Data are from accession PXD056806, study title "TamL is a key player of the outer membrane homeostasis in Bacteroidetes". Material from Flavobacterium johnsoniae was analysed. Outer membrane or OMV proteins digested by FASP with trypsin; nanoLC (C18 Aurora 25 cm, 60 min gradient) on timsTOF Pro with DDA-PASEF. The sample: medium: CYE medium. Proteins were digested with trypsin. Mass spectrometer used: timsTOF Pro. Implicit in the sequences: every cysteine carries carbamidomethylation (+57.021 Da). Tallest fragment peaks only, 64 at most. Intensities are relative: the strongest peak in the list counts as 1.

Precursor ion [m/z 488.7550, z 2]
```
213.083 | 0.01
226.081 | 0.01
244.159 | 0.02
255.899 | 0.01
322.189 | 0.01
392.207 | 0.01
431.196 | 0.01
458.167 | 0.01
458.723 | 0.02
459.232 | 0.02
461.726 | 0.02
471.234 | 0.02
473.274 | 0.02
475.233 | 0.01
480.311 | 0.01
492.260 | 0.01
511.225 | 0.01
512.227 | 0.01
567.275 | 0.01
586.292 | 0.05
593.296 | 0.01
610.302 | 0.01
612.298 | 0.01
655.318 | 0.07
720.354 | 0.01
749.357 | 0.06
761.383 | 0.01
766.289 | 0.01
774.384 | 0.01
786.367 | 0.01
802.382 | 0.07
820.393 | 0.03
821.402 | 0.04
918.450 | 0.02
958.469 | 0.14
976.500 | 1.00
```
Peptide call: RAYTYFR (0.99)
PTMs: none | Molecular formula: C46H65N13O11 | Calculated mass: 975.4926 Da | Mass error: +2.9 ppm | Bonds covered: 6 of 6 | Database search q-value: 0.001
Peak annotations: 322.189: y2; 475.233: b4-NH3; 492.260: b4; 586.292: y4; 655.318: b5; 749.357: y5; 774.384: a6; 802.382: b6; 820.393: y6; 976.500: parent